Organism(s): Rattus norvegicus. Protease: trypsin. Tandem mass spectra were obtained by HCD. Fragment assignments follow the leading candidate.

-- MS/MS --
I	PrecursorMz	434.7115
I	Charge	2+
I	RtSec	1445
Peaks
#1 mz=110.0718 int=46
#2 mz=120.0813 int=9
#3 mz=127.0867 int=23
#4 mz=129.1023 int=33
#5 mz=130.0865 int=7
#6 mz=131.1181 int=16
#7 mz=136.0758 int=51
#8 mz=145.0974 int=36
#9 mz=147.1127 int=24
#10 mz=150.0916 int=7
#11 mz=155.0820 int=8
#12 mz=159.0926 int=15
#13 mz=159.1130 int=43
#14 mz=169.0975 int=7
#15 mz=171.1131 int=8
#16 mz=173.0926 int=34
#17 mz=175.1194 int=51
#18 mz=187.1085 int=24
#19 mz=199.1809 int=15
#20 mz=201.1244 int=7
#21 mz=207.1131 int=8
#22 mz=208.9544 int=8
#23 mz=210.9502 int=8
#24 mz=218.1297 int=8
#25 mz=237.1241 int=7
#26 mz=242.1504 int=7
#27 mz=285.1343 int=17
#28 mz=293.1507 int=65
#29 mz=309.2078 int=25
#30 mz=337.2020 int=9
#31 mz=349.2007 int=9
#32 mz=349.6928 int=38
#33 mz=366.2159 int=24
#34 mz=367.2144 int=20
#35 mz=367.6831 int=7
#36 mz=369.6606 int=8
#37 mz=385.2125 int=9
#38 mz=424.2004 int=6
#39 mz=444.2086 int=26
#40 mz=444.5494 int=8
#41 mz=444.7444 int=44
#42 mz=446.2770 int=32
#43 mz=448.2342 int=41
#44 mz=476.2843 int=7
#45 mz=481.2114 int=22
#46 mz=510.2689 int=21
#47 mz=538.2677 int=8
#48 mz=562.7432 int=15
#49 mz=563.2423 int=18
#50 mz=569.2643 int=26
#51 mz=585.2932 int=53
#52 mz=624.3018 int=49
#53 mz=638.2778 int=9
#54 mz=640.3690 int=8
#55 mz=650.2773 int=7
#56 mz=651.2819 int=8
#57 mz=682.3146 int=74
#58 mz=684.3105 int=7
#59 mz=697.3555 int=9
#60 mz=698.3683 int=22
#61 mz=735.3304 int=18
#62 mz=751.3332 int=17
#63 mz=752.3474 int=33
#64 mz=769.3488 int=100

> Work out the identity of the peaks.
175.1194: y1 +R
510.2689: y4 +TSF
682.3146: y6 +GD
769.3488: y7 +S
187.1085: b2 +VS
751.3332: y7-H2O
169.0975: b2-H2O
159.1130: a2
120.0813: Imm-F

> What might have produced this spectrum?
1. VSGDTSFR	0.95